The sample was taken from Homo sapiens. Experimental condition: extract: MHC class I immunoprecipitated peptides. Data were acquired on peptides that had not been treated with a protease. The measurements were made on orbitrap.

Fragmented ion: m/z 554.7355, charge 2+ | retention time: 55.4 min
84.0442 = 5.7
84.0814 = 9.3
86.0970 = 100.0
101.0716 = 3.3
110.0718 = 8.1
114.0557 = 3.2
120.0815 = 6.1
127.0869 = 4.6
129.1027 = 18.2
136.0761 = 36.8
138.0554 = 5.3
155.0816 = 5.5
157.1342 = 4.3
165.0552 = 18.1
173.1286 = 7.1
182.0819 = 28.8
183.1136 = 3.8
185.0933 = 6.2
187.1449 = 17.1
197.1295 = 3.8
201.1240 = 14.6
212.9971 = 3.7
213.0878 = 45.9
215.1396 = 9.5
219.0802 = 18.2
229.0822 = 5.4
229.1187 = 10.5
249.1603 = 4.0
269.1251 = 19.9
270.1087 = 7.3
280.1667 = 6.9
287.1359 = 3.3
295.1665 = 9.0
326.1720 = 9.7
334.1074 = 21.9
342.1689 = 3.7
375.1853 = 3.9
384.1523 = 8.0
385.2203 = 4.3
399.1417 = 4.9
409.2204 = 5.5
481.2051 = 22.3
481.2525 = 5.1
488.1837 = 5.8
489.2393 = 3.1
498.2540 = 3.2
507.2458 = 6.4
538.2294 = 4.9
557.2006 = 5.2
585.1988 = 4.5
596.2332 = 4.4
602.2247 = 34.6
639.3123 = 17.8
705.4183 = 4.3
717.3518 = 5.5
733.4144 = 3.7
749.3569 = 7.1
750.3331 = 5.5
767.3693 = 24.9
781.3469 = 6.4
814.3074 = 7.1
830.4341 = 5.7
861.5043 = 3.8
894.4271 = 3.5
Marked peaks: imm(L/I) = 86.0970; imm(Y) = 136.0761; b(6) = 602.2247; y(1) = 182.0819; internal PGNPD = 481.2051; b(3) = 334.1074; internal PGN = 269.1251; b(2) = 219.0802; internal PDL = 326.1720; y(2) = 295.1665; internal DPGN = 384.1523; b(3)-CH4SO = 270.1087; b(8) = 814.3074; y(4) = 507.2458; b(5) = 488.1837; b(2)-CH4SO = 155.0816; b(6)-CH4SO = 538.2294; b(6)-NH3 = 585.1988; y(4)-H2O = 489.2393
Best match: M[Oxidation]ADPGNPDLY
P(correct): 99%
Could also be: none
Calculated mass: 1107.4543 Da; Precursor error: +2.0 ppm; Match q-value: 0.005; Organism: Homo sapiens; Precursor neutral mass: 1107.456 Da